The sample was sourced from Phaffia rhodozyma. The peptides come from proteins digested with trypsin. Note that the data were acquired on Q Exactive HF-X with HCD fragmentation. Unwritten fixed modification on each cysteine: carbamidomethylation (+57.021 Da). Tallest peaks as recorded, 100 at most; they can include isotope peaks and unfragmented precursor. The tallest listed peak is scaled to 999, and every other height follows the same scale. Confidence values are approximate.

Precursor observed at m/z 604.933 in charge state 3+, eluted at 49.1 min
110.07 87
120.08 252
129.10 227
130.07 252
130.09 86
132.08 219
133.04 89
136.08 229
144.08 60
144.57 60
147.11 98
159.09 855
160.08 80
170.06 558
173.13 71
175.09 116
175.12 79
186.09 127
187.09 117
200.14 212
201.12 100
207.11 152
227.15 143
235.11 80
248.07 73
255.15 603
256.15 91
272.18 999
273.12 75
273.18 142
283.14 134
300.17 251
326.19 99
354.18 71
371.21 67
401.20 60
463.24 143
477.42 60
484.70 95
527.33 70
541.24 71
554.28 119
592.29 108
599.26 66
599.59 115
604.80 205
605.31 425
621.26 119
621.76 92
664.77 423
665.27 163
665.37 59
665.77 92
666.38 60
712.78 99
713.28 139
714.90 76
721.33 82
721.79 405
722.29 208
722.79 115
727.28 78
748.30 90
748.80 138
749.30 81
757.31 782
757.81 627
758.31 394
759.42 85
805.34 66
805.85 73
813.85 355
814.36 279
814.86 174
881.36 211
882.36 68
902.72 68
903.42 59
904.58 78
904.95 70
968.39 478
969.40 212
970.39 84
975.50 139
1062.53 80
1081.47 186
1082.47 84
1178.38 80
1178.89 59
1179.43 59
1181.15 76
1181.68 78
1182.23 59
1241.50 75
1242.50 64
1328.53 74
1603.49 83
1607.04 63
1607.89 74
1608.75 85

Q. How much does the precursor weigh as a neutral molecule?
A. 1811.777 Da, i.e. (m/z − 1.00728) × 3.

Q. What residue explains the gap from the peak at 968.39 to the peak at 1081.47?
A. The interval measures 113.08 and matches leucine or isoleucine (L/I), residue mass 113.08.

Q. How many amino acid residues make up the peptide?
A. It has 14 residues.

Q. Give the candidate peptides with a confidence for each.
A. WLANSCLSCEECRK
Posterior probability: 99%
Competing matches: n/a

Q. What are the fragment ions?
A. a2 (272.18); immonium W (159.09); y12++ (757.31); y12++ M+1 (757.81); y7 (968.39); y10++ (664.77); y11++ (721.79); y12++ M+2 (758.31); y13++ (813.85); y13++ M+1 (814.36); b2 (300.17); y1-H2O (129.10); y7 M+1 (969.40); y6 (881.36); y11++ M+1 (722.29); y8 (1081.47); y13++ M+2 (814.86); y10++ M+1 (665.27); y3 (463.24); a2 M+1 (273.18); y11-NH3++ (713.28); y12-NH3++ (748.80); internal AN (186.09); y9++ (621.26); b5-H2O (554.28); parent-NH3+++ M+1 (599.59); y11++ M+2 (722.79); y4 (592.29); internal LS (201.12); y1 (147.11); y7++ (484.70); y9++ M+1 (621.76); y10++ M+2 (665.77); y12-H2O++ (748.30); immonium C(cam) (133.04); y1-NH3 (130.09); y7 M+2 (970.39); y8 M+1 (1082.47); y5 (721.33); y12-NH3++ M+1 (749.30); internal ANS (273.12); y9 (1241.50); y10 (1328.53); y13-NH3++ M+1 (805.85); internal SC (248.07); y8++ (541.24); internal LS-CO (173.13); y6 M+1 (882.36); b3 (371.21); parent-NH3+++ (599.26); y13-NH3++ (805.34); y9 M+1 (1242.50)

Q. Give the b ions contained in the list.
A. b2 and b3.